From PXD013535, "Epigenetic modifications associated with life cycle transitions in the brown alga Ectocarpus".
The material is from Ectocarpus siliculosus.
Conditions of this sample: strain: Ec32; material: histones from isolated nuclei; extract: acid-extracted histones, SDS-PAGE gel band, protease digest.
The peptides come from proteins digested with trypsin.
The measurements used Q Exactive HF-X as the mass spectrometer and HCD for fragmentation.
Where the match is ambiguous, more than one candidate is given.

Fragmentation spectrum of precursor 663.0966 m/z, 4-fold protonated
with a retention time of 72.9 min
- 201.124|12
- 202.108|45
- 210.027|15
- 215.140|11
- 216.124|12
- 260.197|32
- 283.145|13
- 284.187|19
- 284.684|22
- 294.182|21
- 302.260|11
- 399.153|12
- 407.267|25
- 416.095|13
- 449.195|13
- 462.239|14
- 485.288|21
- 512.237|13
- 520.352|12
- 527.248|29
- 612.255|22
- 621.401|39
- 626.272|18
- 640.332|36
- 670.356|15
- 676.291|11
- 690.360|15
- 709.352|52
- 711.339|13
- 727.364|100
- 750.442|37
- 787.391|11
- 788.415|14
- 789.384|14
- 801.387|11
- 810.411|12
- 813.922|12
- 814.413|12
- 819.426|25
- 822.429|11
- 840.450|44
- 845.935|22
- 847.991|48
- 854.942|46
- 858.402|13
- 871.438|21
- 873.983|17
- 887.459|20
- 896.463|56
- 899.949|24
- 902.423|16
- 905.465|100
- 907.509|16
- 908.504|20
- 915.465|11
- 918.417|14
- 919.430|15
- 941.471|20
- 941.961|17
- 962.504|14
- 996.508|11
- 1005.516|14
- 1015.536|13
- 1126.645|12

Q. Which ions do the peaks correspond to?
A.
201.124 IS internal
215.140 IT internal
260.197 y2
399.153 PGDE internal
407.267 y3
512.237 PGDEI internal
520.352 y4
527.248 b5
621.401 y5
640.332 b6
690.360 b13-NH3++
709.352 b7-H2O
727.364 b7
750.442 y6
813.922 b15++
819.426 y14++
840.450 b8
845.935 y15-H2O++
854.942 y15++
871.438 b16++
896.463 y16-H2O++
899.949 b17++
905.465 y16++
908.504 y8
941.471 b18-H2O++
941.961 b18-NH3++
1005.516 y18++

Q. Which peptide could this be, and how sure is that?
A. KPGDEISITAERVTEDGTETLFLK (almost certain, 99%)

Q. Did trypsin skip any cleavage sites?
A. 1 left uncut: after R12.